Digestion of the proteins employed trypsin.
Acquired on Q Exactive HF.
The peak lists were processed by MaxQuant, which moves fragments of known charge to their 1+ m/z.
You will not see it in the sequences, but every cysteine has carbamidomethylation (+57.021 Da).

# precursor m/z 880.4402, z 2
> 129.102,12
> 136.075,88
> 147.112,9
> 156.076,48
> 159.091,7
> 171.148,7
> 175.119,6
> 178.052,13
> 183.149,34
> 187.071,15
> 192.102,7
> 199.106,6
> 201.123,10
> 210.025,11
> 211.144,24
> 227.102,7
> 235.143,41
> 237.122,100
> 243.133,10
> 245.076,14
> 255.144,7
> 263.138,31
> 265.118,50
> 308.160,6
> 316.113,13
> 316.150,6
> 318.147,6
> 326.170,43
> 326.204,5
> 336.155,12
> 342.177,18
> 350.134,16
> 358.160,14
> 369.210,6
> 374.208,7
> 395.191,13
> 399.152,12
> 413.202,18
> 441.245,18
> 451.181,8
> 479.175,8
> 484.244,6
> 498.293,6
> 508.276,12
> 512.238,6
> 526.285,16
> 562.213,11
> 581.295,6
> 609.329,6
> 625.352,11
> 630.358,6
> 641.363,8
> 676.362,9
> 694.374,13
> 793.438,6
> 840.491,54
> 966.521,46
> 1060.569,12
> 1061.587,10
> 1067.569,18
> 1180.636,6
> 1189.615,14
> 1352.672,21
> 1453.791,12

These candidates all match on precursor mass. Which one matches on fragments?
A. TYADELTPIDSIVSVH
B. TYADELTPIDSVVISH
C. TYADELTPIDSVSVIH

Option A. Number of matched b and y ions: 10 for A, 8 for B and 8 for C.

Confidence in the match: 99%
Annotation:
136.08  immonium Y
156.08  y_1
183.15  internal PI-CO
187.07  internal AD
199.11  internal TP
201.12  internal SI
211.14  internal PI
237.12  a_2
243.13  internal EL
245.08  internal DE
255.14  y_2
265.12  b_2
308.16  a_3
316.11  internal ADE
316.15  internal IDS
318.15  b_3-H2O
326.17  internal PID
336.16  b_3
342.18  y_3
350.13  internal YAD
358.16  internal DEL
413.20  internal PIDS
441.25  y_4
451.18  b_4
479.18  internal YADE
526.29  internal PIDSI
562.21  b_5-H2O
625.35  internal PIDSIV
641.36  y_6
966.52  y_9
1067.57  y_10